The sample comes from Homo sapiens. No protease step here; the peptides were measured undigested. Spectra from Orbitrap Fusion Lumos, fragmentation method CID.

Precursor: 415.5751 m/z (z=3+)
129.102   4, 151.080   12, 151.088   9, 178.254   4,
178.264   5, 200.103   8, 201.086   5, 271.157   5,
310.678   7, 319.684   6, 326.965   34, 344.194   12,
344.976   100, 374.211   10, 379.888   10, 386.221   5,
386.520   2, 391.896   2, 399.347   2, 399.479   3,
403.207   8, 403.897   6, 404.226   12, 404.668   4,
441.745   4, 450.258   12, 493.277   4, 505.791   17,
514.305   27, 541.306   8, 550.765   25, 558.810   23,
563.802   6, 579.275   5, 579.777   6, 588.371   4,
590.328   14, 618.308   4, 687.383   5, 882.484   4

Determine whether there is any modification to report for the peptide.
No.

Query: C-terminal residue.
Alanine [A].

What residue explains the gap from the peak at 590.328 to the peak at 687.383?
Subtraction gives 97.055, which matches the residue mass of proline (P) (97.053).

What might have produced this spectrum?
- KSRVSPPFKQA	0.99

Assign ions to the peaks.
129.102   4 none, 151.080   12 none, 151.088   9 none, 178.254   4 none,
178.264   5 none, 200.103   8 y2-18, 201.086   5 y2-17, 271.157   5 b5-17(2+),
310.678   7 none, 319.684   6 b6-17(2+), 326.965   34 none, 344.194   12 y6(2+),
344.976   100 none, 374.211   10 none, 379.888   10 none, 386.221   5 none,
386.520   2 none, 391.896   2 none, 399.347   2 none, 399.479   3 none,
403.207   8 none, 403.897   6 none, 404.226   12 internal FKQ, 404.668   4 none,
441.745   4 b8-17(2+), 450.258   12 b8(2+), 493.277   4 y4, 505.791   17 b9-17(2+),
514.305   27 b9(2+), 541.306   8 b5-17, 550.765   25 none, 558.810   23 y10(2+),
563.802   6 none, 579.275   5 none, 579.777   6 none, 588.371   4 none,
590.328   14 y5, 618.308   4 none, 687.383   5 y6, 882.484   4 b8-17

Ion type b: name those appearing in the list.
b8 and b9.

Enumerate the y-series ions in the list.
y4, y5, y6 and y10.

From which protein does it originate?
Phosphatidylinositol 3,4,5-trisphosphate-dependent Rac exchanger 1 protein (PREX1, Q8TCU6), residues 945 to 955.